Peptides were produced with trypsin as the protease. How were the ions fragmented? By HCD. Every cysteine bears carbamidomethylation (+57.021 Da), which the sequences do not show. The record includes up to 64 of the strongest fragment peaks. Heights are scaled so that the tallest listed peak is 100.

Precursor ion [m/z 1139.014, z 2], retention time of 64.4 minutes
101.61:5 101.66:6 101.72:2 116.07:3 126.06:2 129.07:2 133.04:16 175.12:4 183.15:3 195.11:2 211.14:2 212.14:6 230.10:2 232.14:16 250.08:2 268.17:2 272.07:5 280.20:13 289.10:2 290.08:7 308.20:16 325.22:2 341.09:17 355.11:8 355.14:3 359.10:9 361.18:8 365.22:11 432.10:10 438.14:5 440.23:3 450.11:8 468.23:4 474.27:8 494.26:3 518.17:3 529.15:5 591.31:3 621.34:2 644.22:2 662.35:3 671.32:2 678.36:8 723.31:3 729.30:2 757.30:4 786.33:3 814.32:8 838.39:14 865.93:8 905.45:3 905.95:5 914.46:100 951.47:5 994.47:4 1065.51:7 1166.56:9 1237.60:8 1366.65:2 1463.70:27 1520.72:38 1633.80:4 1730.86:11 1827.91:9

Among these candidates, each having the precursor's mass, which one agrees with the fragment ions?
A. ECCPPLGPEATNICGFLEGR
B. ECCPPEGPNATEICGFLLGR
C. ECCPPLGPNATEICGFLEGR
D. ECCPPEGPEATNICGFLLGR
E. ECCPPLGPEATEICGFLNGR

Candidate A.

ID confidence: confident, 99%
Annotation:
* 914.46 = y17^2+
* 1520.72 = y14
* 1463.70 = y13
* 232.14 = y2
* 308.20 = internal PPL
* 133.04 = imm C(cam)
* 838.39 = y7
* 365.22 = internal PPLG
* 1730.86 = y16
* 432.10 = b3-H2O
* 1166.56 = y10
* 1827.91 = y17
* 474.27 = y4
* 678.36 = y6
* 361.18 = y3
* 450.11 = b3
* 865.93 = y16^2+
* 814.32 = b7
* 1237.60 = y11
* 1065.51 = y9
* 290.08 = b2
* 529.15 = b4-H2O
* 905.95 = y17-NH3^2+
* 951.47 = y8
* 272.07 = b2-H2O
* 468.23 = internal CPPL
* 757.30 = b6
* 1633.80 = y15
* 994.47 = y18^2+
* 175.12 = y1
* 591.31 = internal PPLGPE
* 786.33 = a7
* 183.15 = internal PL-CO
* 905.45 = y17-H2O^2+
* 355.14 = internal CPP
* 494.26 = internal PLGPE
* 195.11 = internal PP
* 729.30 = a6
* 621.34 = y5
* 268.17 = internal PLG
* 644.22 = b5
* 211.14 = internal PL
* 1366.65 = y12